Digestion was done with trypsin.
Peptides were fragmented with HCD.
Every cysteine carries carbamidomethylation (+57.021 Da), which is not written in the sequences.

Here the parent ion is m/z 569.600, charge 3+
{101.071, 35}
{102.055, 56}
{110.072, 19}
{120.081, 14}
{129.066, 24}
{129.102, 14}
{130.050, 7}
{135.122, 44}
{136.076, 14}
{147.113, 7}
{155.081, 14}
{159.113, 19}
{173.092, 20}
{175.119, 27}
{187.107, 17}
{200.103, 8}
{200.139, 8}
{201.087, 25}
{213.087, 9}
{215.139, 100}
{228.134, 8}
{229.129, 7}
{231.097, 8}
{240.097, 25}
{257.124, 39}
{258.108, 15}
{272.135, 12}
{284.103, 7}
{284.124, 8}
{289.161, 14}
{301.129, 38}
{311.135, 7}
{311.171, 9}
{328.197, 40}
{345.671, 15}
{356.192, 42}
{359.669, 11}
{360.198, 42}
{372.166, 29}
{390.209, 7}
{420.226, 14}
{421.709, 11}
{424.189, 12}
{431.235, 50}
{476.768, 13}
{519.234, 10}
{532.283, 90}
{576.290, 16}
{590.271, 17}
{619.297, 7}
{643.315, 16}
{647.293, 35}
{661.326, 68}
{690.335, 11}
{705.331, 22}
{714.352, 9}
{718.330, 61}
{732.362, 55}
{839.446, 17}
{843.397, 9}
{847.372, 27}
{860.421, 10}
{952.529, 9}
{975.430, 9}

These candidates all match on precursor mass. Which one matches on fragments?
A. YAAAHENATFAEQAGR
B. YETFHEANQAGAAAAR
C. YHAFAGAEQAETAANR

C = YHAFAGAEQAETAANR.

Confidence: almost certain
Peak annotations: 101.071 [imm(Q)]; 102.055 [imm(E)]; 110.072 [imm(H)]; 120.081 [imm(F)]; 129.066 [internal-AG]; 136.076 [imm(Y)]; 155.081 [internal-TA-H2O]; 173.092 [internal-TA]; 175.119 [y1]; 200.103 [internal-QA]; 201.087 [internal-AE]; 213.087 [internal-ET-H2O]; 231.097 [internal-ET]; 240.097 [internal-EQ-H2O]; 257.124 [internal-AAN]; 258.108 [internal-EQ]; 272.135 [y2-NH3]; 289.161 [y2]; 301.129 [b2]; 359.669 [b7²⁺]; 360.198 [y3]; 372.166 [b3]; 421.709 [y8-H2O²⁺]; 424.189 [b8²⁺]; 431.235 [y4]; 519.234 [b4]; 532.283 [y5]; 590.271 [b5]; 619.297 [a6]; 643.315 [y6-H2O]; 647.293 [b6]; 661.326 [y6]; 690.335 [a7]; 714.352 [y7-H2O]; 718.330 [b7]; 732.362 [y7]; 843.397 [y8-NH3]; 847.372 [b8]; 860.421 [y8]; 975.430 [b9]